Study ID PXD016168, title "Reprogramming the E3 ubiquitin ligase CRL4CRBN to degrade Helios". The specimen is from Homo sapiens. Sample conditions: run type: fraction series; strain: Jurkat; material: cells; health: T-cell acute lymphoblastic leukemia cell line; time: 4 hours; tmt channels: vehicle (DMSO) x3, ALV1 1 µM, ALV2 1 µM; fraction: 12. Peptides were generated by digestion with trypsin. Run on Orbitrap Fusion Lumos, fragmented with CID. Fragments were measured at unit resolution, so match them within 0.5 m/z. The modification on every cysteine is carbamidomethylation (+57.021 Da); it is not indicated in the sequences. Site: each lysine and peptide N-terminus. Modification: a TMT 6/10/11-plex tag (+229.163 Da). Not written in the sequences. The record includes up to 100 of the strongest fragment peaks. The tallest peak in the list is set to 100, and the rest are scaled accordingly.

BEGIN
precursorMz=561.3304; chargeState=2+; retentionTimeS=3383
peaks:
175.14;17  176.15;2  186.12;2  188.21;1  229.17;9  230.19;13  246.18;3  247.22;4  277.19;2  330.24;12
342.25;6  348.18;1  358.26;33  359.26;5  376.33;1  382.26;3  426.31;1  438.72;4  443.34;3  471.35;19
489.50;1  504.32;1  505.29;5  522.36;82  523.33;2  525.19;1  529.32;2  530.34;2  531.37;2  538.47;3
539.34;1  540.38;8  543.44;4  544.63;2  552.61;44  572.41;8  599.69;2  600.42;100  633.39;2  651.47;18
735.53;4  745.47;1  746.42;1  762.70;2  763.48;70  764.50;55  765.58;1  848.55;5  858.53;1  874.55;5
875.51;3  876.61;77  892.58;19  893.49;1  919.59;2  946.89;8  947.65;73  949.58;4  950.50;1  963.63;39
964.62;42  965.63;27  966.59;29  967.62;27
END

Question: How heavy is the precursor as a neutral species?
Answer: Applying (m/z − 1.00728) × 2 yields 1120.646 Da.

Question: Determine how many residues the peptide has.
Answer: Number of residues: 7.

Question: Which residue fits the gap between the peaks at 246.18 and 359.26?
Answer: The spacing of 113.08 matches leucine or isoleucine (L/I), whose residue mass is 113.08.

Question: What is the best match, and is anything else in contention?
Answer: {"QLEYLAR": "99%"}

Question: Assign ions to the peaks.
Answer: b3 600.42, y4 522.36, b5 876.61, b6 947.65, b4 763.48, y6 764.50, parent-H2O²⁺ 552.61, b1 358.26, b2 471.35, y5 651.47, y1 175.14, a1 330.24, y2-NH3 229.17, a3 572.41, y3-NH3 342.25, y3 359.26, a5 848.55, y4-NH3 505.29, a4 735.53, y2 246.18, a2 443.34, a6 919.59, y4 13C 523.33, y6 13C 765.58

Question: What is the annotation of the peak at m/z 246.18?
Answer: m/z 246.18 = y2; the last 2 residues (AR), charge 1+.

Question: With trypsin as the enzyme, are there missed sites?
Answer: Zero missed sites.

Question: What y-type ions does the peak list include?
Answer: y1, y2, y3, y4, y5 and y6.

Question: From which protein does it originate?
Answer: Double-stranded RNA-binding protein Staufen homolog 2 (STAU2, Q9NUL3), residues 499 to 505.